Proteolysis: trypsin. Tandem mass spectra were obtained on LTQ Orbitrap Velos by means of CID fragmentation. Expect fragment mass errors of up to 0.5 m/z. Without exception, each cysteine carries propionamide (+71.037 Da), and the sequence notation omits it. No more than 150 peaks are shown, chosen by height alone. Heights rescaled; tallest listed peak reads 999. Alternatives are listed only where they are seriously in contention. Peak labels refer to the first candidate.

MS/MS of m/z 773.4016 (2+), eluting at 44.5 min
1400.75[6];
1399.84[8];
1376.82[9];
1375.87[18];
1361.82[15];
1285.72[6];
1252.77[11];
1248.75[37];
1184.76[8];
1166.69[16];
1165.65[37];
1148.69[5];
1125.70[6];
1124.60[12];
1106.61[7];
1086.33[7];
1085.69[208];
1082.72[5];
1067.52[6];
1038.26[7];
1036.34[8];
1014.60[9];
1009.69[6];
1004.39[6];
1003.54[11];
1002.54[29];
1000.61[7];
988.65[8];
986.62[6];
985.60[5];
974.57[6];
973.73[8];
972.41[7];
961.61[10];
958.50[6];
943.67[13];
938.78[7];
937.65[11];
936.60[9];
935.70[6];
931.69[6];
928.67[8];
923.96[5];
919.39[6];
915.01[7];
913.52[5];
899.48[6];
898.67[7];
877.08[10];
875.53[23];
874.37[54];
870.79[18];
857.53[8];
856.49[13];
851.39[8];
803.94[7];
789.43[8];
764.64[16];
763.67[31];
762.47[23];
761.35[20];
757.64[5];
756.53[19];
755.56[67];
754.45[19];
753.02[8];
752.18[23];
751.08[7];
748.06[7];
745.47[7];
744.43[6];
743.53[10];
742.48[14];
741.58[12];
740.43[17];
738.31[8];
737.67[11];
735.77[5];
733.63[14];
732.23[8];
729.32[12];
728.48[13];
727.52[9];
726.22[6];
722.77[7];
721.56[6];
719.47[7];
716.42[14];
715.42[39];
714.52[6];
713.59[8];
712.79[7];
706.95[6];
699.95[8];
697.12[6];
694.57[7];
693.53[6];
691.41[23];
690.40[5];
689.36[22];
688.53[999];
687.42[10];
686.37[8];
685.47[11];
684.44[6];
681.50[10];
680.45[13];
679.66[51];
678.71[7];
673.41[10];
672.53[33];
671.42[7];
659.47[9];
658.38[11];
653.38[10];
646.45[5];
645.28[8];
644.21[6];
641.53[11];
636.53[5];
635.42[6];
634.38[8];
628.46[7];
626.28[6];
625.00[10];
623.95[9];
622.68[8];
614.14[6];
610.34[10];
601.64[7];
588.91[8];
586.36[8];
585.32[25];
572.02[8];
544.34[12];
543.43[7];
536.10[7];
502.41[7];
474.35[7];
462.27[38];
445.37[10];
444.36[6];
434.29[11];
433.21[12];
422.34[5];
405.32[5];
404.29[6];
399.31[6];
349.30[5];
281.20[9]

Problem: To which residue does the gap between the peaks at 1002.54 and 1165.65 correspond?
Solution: Taking the difference yields 163.11, in agreement with tyrosine (Y), residue mass 163.06.

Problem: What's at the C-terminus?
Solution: Lysine, i.e. K.

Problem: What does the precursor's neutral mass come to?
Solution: With 1.00728 as the proton mass, (m/z − 1.00728) × 2 = 1544.789 Da.

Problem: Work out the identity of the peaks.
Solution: 585.32 -> y4 | 1002.54 -> y8 | 1165.65 -> y9 +Y | 688.53 -> y11 2+ +PI | 586.36 -> y4 iso1 | 1003.54 -> y8 iso1 | 1166.69 -> y9 iso1

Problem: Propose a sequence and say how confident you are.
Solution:
1. AVPIYQTTSYQFK [0.99]

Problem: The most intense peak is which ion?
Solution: What appears at m/z 688.53 is y11 2+, namely the last 11 residues (PIYQTTSYQFK), charge 2+.

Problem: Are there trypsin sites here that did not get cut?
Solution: The peptide contains none.

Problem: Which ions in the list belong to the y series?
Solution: y4, y8, y9 and y11.

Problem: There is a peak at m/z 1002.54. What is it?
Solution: At m/z 1002.54 the ion is y8, which denotes the last 8 residues (QTTSYQFK), charge 1+.